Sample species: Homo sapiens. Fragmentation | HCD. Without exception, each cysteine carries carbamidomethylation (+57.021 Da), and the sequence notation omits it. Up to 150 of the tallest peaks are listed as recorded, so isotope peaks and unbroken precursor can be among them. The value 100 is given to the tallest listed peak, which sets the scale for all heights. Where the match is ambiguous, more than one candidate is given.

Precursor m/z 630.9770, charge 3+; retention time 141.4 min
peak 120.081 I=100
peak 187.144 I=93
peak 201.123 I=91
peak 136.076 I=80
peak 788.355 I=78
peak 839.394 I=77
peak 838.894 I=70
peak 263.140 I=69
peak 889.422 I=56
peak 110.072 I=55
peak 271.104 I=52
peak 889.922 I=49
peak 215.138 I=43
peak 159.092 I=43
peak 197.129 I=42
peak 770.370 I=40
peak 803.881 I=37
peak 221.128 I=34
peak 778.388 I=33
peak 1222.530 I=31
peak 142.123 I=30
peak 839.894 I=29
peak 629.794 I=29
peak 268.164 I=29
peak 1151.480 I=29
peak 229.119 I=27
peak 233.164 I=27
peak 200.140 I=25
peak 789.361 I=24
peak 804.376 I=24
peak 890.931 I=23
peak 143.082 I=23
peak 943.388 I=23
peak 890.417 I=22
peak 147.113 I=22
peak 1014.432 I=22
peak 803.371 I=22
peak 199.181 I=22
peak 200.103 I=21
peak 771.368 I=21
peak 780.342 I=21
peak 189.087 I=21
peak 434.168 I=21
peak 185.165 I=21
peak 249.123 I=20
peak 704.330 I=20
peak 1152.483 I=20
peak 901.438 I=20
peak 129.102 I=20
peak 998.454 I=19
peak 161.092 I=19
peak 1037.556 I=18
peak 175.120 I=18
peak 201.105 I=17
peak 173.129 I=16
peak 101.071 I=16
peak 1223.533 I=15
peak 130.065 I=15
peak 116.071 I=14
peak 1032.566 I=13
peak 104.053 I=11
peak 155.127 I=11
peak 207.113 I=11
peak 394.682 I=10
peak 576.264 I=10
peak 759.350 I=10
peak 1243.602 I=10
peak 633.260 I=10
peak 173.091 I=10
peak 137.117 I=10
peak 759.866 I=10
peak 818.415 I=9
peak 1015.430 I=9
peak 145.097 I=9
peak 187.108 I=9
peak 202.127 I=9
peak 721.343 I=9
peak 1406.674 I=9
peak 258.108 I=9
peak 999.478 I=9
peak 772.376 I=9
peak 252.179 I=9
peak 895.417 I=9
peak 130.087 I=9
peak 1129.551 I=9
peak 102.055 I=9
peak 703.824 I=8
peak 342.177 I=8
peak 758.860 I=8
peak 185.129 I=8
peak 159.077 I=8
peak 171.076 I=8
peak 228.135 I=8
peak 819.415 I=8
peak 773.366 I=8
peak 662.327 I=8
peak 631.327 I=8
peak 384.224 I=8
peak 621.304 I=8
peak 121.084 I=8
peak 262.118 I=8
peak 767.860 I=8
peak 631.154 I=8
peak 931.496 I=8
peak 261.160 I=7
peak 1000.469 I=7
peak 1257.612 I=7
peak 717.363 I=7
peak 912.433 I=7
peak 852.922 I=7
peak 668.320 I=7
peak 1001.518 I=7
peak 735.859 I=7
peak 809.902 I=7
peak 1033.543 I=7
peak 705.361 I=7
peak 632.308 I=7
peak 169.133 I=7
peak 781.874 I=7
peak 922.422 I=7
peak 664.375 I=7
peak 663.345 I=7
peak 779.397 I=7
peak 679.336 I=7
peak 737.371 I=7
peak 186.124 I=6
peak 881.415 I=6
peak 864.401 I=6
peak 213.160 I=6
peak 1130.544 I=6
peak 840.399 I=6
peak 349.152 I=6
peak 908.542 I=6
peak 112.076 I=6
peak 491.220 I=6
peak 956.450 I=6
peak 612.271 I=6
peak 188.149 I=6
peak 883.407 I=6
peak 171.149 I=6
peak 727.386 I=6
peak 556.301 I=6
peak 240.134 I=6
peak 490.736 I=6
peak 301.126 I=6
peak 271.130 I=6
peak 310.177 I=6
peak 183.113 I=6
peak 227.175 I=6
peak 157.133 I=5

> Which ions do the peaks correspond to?
101.071,immonium Q
110.072,immonium H
120.081,immonium F
121.084,immonium F isotope
136.076,immonium Y
143.082,AA internal
145.097,TA-28 internal
157.133,AL-28 internal
173.091,TA internal
185.129,AL internal
187.144,a2
188.149,a2 isotope
197.129,b2-18
200.103,AQ internal
215.138,b2
268.164,b3-18
271.104,y2
342.177,AAQA internal
384.224,AQAL internal
434.168,y3
556.301,b6
633.260,y5
668.320,y11^2+
703.824,y12^2+
758.860,y13-18^2+
759.350,y13-17^2+
767.860,y13^2+
780.342,y6
803.371,y14^2+
838.894,y15^2+
839.394,y15^2+ isotope
839.894,y15^2+ 2nd isotope
840.399,y15^2+ 3rd isotope
889.422,y16^2+
889.922,y16^2+ isotope
890.417,y16^2+ 2nd isotope
931.496,b10-17
943.388,y7
1014.432,y8
1015.430,y8 isotope
1151.480,y9
1152.483,y9 isotope
1222.530,y10
1223.533,y10 isotope
1406.674,y12

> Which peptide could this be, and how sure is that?
- ITAAQALAHAYFAQYHD, 0.99
Probably co-isolated: STSFNVQDLLPDHEYK (3+, m/z 631.64): y1 147.113, b2 189.087, y2 310.177, y6 788.355, y7 901.438, y9 1129.551, y10 1257.612